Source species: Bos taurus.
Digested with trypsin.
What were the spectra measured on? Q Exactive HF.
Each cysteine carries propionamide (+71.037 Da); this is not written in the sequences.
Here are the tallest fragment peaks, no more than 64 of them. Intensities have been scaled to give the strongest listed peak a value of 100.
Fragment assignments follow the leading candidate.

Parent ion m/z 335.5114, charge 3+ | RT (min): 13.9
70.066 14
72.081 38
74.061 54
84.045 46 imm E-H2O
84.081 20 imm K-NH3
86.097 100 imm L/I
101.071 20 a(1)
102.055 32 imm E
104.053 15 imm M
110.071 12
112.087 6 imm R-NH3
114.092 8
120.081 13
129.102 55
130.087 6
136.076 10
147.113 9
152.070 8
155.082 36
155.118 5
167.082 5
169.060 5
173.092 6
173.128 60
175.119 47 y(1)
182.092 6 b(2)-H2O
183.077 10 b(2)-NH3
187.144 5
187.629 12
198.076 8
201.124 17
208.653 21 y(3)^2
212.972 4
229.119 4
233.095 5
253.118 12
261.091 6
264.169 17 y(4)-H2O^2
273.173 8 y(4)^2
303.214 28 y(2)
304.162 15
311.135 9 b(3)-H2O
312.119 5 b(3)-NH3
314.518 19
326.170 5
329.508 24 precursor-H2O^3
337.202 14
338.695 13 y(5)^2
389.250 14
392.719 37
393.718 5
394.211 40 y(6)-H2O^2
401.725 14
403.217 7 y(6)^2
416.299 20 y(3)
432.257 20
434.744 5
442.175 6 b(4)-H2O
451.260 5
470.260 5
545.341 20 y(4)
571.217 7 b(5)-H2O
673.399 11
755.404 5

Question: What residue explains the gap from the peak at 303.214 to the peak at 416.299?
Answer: Observed 113.085, residue mass 113.084, matched to leucine or isoleucine (L/I).

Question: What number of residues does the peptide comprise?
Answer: Its length is 8 residues.

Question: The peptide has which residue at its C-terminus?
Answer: Arginine, symbol R.

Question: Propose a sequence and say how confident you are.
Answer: QAEMEIKR [99%]